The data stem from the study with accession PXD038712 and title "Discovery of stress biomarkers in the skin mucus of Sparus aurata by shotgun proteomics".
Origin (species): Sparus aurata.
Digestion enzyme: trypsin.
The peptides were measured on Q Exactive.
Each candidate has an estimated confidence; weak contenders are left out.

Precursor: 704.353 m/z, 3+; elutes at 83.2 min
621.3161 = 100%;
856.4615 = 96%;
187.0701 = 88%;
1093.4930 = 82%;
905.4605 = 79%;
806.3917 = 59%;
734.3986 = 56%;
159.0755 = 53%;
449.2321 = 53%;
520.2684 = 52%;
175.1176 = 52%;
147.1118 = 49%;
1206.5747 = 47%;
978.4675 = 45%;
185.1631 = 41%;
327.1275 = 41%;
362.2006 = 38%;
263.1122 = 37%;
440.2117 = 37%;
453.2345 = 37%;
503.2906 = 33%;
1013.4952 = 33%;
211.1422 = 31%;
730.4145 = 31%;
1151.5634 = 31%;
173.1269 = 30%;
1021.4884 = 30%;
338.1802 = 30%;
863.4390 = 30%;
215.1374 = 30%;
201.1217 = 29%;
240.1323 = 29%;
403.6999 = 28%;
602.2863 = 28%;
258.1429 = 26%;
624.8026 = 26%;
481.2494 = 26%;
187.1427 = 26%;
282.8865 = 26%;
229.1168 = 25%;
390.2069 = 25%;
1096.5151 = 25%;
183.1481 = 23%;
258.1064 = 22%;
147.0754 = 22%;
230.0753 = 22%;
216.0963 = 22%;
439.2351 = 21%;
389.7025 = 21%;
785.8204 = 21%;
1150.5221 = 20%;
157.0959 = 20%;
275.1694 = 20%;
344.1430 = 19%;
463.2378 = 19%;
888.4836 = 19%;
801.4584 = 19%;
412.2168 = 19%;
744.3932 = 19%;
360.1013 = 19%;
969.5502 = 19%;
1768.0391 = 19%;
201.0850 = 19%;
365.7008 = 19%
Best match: KHNTPPMVLDDELTASSQK
Confidence: 99%
Also possible: nothing close
Theoretical neutral mass: 2110.0365 Da
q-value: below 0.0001
Source protein: Im:7150988 (LOC115581205, A0A671YVP4)
Residues: 20-38
Residues whose order the peaks leave open: K1-T4
Peak annotations:
ion	m/z
y1	147.1118
y2	275.1694
y3	362.2006
y4	449.2321
y5	520.2684
y6	621.3161
y7	734.3986
y8	863.4390
y9	978.4675
y10	1093.4930
y11	1206.5747
b4	481.2494
b6^2+	338.1802
b7	806.3917
b7^2+	403.6999
b8	905.4605
b8^2+	453.2345
b11^2+	624.8026
y2-NH3	258.1429
b4-H2O	463.2378
AS internal	159.0755
LT-CO internal	187.1427
LD-CO internal	201.1217
LT internal	215.1374
NT internal	216.0963
LD internal	229.1168
LDD internal	344.1430
DDE internal	360.1013